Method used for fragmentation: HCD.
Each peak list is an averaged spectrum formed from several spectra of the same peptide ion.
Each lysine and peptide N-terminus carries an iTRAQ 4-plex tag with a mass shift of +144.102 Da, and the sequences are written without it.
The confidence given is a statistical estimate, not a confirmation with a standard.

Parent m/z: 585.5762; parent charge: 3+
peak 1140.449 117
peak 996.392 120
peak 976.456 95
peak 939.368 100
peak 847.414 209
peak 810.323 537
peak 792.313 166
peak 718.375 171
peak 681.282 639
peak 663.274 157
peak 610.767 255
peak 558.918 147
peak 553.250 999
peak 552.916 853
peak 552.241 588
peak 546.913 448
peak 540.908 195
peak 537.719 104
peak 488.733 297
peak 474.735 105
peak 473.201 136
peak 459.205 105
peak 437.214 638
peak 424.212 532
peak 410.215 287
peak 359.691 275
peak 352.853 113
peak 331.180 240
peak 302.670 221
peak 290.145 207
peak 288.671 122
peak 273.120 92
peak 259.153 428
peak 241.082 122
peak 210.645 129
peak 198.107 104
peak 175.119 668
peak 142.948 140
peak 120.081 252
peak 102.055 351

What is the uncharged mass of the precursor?
1753.707 Da. Working: subtract the proton mass 1.00728 from the m/z, then multiply by 3.

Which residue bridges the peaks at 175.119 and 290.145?
It works out to 115.026, which fits aspartate (D) (residue mass 115.027).

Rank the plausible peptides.
RFS(ph)SGGEEEDFDR (almost certain)

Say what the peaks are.
175.119 y1, 290.145 y2, 437.214 y3, 552.241 y4, 681.282 y5, 810.323 y6, 939.368 y7, 996.392 y8, 1140.449 y10, 473.201 b7^2, 537.719 b8^2, 273.120 y2-NH3, 663.274 y5-H2O, 792.313 y6-H2O, 259.153 b3-H3PO4^2, 302.670 b4-H3PO4^2, 331.180 b5-H3PO4^2, 718.375 b6-H3PO4, 359.691 b6-H3PO4^2, 847.414 b7-H3PO4, 424.212 b7-H3PO4^2, 976.456 b8-H3PO4, 488.733 b8-H3PO4^2, 553.250 b9-H3PO4^2, 610.767 b10-H3PO4^2, 552.916 precursor-H3PO4^3, 102.055 imm(E), 120.081 imm(F)